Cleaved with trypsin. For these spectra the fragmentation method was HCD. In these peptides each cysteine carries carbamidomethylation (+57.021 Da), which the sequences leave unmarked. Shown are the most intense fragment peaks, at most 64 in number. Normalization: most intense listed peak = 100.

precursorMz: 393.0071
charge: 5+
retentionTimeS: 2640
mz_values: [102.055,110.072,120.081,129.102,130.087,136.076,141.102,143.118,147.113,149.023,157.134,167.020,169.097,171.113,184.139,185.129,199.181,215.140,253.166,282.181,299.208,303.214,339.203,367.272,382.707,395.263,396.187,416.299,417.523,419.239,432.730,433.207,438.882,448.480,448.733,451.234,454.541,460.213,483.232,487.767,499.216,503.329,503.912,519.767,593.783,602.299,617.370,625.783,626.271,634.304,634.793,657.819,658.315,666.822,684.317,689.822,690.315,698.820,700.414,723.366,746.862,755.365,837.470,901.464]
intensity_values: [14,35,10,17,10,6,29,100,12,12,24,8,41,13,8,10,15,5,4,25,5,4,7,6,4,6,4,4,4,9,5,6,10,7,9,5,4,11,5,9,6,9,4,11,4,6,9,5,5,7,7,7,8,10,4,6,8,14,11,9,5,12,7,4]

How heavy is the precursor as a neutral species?
M = (m/z − 1.00728) × 5 = 1959.999 Da.

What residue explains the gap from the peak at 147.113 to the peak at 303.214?
Between the peaks lies a gap of 156.101, matching arginine (R), for which the residue mass is 156.101.

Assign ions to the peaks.
147.11 (y1 +K) | 303.21 (y2 +R) | 416.30 (y3 +I) | 503.33 (y4 +S) | 617.37 (y5 +N) | 382.71 (y6++ +M(+15.99)) | 901.46 (y7 +H) | 451.23 (y7++) | 519.77 (y8++ +H) | 634.30 (y10++ +ND) | 698.82 (y11++ +E) | 755.37 (y12++ +I) | 503.91 (y12+++) | 171.11 (b2 +GI) | 339.20 (b4 +PA) | 129.10 (y1-H2O) | 130.09 (y1-NH3) | 700.41 (y6-CH4SO) | 837.47 (y7-CH4SO) | 419.24 (y7-CH4SO++) | 487.77 (y8-CH4SO++) | 602.30 (y10-CH4SO++) | 625.78 (y10-NH3++) | 666.82 (y11-CH4SO++) | 689.82 (y11-H2O++) | 690.32 (y11-NH3++) | 723.37 (y12-CH4SO++) | 143.12 (a2) | 141.10 (internal PA-CO) | 157.13 (internal AL-CO) | 169.10 (internal PA) | 185.13 (internal AL) | 282.18 (internal IPA) | 395.26 (internal IPAL) | 102.06 (immonium E) | 110.07 (immonium H)

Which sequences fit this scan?
* GIPALIENDHHM(+15.99)NSIRK (99%)

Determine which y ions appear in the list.
y1, y2, y3, y4, y5, y6, y7, y8, y10, y11 and y12.

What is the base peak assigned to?
That peak, m/z 143.118, is a2: the first 2 residues (GI), charge 1+, minus CO.

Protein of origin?
Glycogen debranching enzyme (AGL, P35573), residues 270 to 286.